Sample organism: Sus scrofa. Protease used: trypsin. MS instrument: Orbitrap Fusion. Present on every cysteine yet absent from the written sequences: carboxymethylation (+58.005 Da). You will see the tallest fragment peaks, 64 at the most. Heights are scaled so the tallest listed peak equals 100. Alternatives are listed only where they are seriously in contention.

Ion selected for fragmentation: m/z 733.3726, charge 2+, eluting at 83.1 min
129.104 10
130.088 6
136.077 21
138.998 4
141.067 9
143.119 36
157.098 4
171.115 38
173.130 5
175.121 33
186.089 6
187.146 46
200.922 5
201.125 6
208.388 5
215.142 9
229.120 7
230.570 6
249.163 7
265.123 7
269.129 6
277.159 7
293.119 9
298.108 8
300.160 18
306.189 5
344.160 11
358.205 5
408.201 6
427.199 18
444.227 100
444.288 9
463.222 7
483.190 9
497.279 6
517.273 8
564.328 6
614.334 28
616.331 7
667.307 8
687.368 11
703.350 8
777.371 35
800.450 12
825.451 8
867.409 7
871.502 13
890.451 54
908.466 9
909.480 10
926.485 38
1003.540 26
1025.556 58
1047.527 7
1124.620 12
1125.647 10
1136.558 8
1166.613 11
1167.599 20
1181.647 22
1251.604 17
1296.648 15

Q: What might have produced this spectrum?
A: AVEYLLM(diox)GIPGDR
Confidence: probable, 90%

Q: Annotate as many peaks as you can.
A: 136.077 = imm Y; 143.119 = a2; 171.115 = b2; 175.121 = y1; 201.125 = internal-VE-CO; 229.120 = internal-VE; 249.163 = internal-YL-CO; 265.123 = internal-EY-CO; 277.159 = internal-YL; 293.119 = internal-EY; 300.160 = b3; 427.199 = y4-NH3; 444.227 = y4; 463.222 = b4; 614.334 = y6; 777.371 = y7; 890.451 = y8; 1003.540 = y9; 1166.613 = y10